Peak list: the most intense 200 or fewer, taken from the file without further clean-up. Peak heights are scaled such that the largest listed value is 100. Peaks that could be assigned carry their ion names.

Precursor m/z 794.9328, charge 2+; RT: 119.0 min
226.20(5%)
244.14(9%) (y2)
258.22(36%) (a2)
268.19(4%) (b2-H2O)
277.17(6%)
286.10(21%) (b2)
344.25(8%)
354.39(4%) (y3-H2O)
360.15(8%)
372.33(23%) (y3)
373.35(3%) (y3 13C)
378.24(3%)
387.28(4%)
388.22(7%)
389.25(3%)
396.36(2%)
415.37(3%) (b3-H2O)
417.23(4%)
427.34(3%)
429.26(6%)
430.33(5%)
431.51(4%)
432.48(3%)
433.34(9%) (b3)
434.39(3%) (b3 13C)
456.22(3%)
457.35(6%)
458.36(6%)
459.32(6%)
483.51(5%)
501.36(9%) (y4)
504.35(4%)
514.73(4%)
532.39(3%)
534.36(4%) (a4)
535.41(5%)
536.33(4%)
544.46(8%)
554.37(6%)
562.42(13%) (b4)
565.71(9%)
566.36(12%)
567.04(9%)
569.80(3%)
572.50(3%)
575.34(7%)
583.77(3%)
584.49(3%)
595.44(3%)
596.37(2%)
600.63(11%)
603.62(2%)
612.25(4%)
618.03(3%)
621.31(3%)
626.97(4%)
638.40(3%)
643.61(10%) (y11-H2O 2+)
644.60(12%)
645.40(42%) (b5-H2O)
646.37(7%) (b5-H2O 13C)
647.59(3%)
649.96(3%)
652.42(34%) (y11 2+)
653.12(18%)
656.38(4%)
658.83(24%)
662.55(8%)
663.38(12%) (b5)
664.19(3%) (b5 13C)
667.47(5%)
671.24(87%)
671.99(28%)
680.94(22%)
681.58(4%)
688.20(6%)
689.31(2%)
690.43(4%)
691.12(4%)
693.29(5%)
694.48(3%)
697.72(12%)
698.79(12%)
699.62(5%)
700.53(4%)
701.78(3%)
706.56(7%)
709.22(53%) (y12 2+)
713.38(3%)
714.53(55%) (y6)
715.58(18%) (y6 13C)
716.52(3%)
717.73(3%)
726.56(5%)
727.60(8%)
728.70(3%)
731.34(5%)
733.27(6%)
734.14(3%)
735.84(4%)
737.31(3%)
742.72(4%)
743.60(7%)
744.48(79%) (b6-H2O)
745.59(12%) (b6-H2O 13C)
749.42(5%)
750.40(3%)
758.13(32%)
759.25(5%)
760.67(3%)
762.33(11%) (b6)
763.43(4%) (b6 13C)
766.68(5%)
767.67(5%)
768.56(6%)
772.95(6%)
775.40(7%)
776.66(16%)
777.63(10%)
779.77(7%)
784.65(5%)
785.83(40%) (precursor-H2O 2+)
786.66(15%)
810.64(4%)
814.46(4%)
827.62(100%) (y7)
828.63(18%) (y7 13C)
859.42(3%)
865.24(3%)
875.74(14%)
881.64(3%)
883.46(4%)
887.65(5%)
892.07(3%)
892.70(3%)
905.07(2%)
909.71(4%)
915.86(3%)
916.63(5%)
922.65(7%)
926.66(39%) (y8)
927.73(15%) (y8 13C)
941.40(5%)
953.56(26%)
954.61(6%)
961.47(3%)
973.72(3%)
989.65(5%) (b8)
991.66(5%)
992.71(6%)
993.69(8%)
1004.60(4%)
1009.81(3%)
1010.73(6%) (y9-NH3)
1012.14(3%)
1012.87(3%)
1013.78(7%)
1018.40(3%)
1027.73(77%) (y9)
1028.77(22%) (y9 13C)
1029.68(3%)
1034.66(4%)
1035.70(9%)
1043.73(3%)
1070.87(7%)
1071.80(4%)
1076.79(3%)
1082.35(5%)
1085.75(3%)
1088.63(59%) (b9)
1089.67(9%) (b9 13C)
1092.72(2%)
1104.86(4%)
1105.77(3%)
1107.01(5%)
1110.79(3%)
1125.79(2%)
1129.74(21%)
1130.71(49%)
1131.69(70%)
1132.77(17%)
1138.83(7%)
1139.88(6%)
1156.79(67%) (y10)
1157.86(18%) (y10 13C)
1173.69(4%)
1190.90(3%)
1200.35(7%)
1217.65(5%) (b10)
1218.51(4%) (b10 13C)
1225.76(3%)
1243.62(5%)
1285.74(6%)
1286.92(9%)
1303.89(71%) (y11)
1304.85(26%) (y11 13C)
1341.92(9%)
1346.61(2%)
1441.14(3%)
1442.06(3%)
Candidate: [+57.0215]-DLFETVLNVEKPK, 80%; else D[+57.0215]LFETVLNVEKPK, 5%

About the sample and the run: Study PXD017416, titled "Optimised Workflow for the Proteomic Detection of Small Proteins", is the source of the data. This sample is of Bacillus subtilis subsp. subtilis str. 168 origin. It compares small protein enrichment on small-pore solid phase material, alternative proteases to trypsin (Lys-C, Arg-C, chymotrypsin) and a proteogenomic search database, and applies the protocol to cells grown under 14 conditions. Sample details: strain: 168 trp+; material: cells; extract: trypsin digest; method: LTQ Orbitrap Elite, CID. For digestion, trypsin was used. Fragment ions were generated by CID. Expect fragment mass errors of up to 0.5 m/z.